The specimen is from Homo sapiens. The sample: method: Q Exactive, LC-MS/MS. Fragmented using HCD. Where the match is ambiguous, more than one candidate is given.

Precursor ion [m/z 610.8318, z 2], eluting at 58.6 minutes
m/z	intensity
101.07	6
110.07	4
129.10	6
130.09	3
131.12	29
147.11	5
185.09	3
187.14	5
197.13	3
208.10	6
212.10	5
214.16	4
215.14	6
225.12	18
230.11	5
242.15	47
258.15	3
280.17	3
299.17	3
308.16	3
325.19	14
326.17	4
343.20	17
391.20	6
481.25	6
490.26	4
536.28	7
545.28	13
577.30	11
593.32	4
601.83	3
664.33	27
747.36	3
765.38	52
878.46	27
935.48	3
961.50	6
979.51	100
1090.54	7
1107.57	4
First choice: IQTLTSSVRES - near certain, 99%
Modifications: none | Formula: C50H89N15O20 | Precursor mass error: +6.7 ppm | Intensity explained: 84% | Protein: NADPH--cytochrome P450 reductase (POR, P16435) | Protein's organism: Homo sapiens | Measured neutral mass: 1219.649 Da | Order taken from the database: R9-S11
Ions assigned: Q immonium (101.07), int TL-CO (187.14), int TL-H2O (197.13), int QT-H2O (212.10), a2 (214.16), int TL (215.14), b2-NH3 (225.12), int QT (230.11), b2 (242.15), b3-H2O (325.19), b3-NH3 (326.17), b3 (343.20), y3 (391.20), y9-H2O++ (481.25), y4 (490.26), y10-H2O++ (545.28), y5 (577.30), parent-H2O++ (601.83), y6 (664.33), y7-H2O (747.36), y7 (765.38), y8 (878.46), y9-H2O (961.50), y9 (979.51), y10-NH3 (1090.54), y10 (1107.57)